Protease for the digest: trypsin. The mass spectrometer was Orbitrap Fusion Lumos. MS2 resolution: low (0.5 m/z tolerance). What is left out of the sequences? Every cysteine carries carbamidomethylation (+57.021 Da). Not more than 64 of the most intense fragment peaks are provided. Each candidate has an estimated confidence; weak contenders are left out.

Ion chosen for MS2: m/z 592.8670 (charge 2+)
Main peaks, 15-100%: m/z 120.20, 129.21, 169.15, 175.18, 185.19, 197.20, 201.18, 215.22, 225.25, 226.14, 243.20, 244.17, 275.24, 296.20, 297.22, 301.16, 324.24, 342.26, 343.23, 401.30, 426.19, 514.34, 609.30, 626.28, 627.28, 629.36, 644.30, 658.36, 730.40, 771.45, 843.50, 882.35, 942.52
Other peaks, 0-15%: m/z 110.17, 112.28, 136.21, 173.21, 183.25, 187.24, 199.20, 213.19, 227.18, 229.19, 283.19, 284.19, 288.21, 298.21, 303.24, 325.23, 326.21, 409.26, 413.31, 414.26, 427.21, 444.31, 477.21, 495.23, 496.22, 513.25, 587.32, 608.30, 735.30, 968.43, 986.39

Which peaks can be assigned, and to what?
- 175.18: y1 +R
- 288.21: y2 +L
- 401.30: y3 +I
- 514.34: y4 +L
- 629.36: y5 +D
- 730.40: y6 +T
- 843.50: y7 +L
- 942.52: y8 +V
- 243.20: b2 +EL
- 342.26: b3 +V
- 324.24: b3-18
- 215.22: a2

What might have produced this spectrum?
1. ELVLTDLILR (confidence 0.99)

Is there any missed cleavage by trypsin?
There are none.

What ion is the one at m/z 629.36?
What appears at m/z 629.36 is y5, namely the last 5 residues (DLILR), charge 1+.

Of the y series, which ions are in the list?
y1, y2, y3, y4, y5, y6, y7 and y8.